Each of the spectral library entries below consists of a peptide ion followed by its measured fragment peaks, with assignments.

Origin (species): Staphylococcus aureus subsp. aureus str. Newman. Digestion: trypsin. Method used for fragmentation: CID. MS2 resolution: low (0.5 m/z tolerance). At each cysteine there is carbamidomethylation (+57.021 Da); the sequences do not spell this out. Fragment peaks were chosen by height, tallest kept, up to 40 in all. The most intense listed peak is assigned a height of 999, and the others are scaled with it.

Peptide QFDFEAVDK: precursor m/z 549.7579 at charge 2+
(231.1 12)
(262.1 37) <y2>
(361.2 22) <y3>
(374.2 20) <b3-NH3>
(403.0 12)
(432.3 77) <y4>
(446.2 17)
(486.1 14)
(493.2 29)
(511.0 15)
(514.3 11)
(517.4 17)
(518.5 15)
(521.3 44) <b4-NH3>
(523.3 12)
(531.3 65)
(532.2 36)
(533.3 14)
(534.4 18)
(537.7 33)
(540.8 999) <parent-H2O++>
(543.2 14)
(561.3 85) <y5>
(650.3 34) <b5-NH3>
(651.3 12) <b5-NH3 isotope>
(653.6 16)
(668.7 14)
(693.6 44)
(694.5 17)
(703.2 11)
(708.4 31) <y6>
(709.8 18)
(710.6 21)
(721.2 41) <b6-NH3>
(745.6 14)
(746.5 12)
(819.8 18)
(820.5 28)
(823.4 49) <y7>
(934.4 12)
Assignment confidence: confident

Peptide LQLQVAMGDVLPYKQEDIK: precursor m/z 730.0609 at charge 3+
(242.2 66)
(355.4 18)
(511.1 27)
(565.4 29) <b5-NH3>
(582.4 34) <b5>
(616.9 28) <y10++>
(658.3 20)
(686.7 44)
(692.5 25)
(702.8 62) <y12++>
(703.5 32)
(707.3 20)
(708.1 31)
(712.6 34)
(713.7 18)
(718.6 104)
(721.1 85)
(768.6 63) <y13++>
(769.6 18)
(785.5 19)
(804.2 261) <y14++>
(805.0 51)
(853.7 210) <y15++>
(854.6 49)
(866.4 22)
(867.4 28)
(901.0 18)
(909.0 68)
(909.6 30)
(917.7 246) <y16++>
(918.6 49)
(956.5 26) <b9>
(957.3 35)
(965.3 54)
(974.3 999) <y17++>
(975.1 168)
(981.3 35)
(1003.8 19)
(1020.7 25) <y8>
(1029.9 30)
Assignment confidence: confident

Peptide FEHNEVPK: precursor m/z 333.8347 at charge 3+
(120.1 453) <immonium F>
(129.1 187) <y1-H2O>
(147.2 92) <y1>
(207.2 141)
(226.2 216) <y2-H2O>
(235.2 128)
(244.2 953) <y2>
(245.2 67)
(249.1 109) <a2>
(264.5 127)
(276.9 159)
(285.1 84)
(293.6 137) <y5++>
(306.5 84)
(315.3 297)
(316.2 71)
(318.8 126)
(320.6 84)
(322.2 269)
(324.6 155)
(328.0 305) <parent-H2O+++>
(343.3 205) <y3>
(347.5 77)
(356.2 512)
(362.3 384) <y6++>
(364.8 999)
(370.1 77)
(377.6 74)
(378.8 274) <b6++>
(409.3 139)
(414.2 194) <b3>
(417.8 837)
(418.4 442)
(426.9 894) <y7++>
(431.3 307)
(432.4 70)
(472.4 68) <y4>
(640.3 79) <b5-NH3>
(657.3 212) <b5>
(756.4 117) <b6>
Assignment confidence: confident

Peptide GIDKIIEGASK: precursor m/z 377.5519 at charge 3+
(143.1 100) <a2>
(171.1 62) <b2>
(173.1 21)
(185.1 155)
(201.2 15)
(213.1 138)
(234.1 16)
(237.1 18)
(246.2 22) <y5++>
(284.2 21)
(302.6 22) <y6++>
(306.7 77)
(307.3 18)
(317.1 23)
(320.7 53) <b6++>
(333.3 16)
(347.8 23)
(349.2 43)
(359.2 68)
(360.2 72)
(362.3 150) <y4>
(363.4 24) <y4 isotope>
(368.2 34)
(368.9 27)
(423.3 28) <y8++>
(435.4 45)
(441.2 58)
(442.1 21)
(451.1 21)
(465.8 122)
(470.3 35)
(471.8 72)
(480.8 999) <y9++>
(491.3 76) <y5>
(527.5 62) <b5>
(541.4 474)
(542.5 103)
(599.4 16)
(640.6 25)
(654.5 22)
Assignment confidence: confident